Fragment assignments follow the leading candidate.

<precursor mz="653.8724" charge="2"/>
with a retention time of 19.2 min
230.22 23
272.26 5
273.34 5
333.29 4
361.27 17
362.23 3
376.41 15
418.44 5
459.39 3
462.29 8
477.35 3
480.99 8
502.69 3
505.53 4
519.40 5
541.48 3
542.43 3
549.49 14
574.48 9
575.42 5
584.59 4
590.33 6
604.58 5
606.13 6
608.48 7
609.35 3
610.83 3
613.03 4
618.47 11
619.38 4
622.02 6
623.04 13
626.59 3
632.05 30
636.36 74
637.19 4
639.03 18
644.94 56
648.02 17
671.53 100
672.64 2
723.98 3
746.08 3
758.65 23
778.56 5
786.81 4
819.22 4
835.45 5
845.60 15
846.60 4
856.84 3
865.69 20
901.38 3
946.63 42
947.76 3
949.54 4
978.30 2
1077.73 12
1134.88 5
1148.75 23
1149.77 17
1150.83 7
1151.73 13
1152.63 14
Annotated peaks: y_1 376.41, y_2 477.35, y_3 574.48, y_4 671.53, y_5 758.65, y_6 845.60, y_7 946.63, b_1 361.27, b_2 462.29, b_3 549.49, b_4 636.36, y_2-18 459.39, b_4-18 618.47, a_1 333.29, precursor-18(2+) 644.94, b_1 iso1 362.23, y_3 iso1 575.42, b_4-18 iso1 619.38, b_4 iso1 637.19, y_4 iso1 672.64, y_6 iso1 846.60, y_7 iso1 947.76
First choice: (tmt)-MTSSPPTK(tmt)
Estimated confidence: confident
Modifications: a TMT 6/10/11-plex tag on the N-terminus and a TMT 6/10/11-plex tag on K8 | Molecular formula: C51[13C]8H101N11[15N]2O17S | Intensity explained: 56% | Precursor neutral mass: 1305.730 Da

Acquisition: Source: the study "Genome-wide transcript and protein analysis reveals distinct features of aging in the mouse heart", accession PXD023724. Sample origin: Mus musculus. Experimental condition: strain: Diversity Outbred; material: heart; mixed in run: 10 mice of ages 6, 12 and 18 months, both sexes. Proteolysis: trypsin. The instrument in this experiment was Orbitrap Fusion; ions were fragmented by CID. MS2 resolution: low (0.5 m/z tolerance).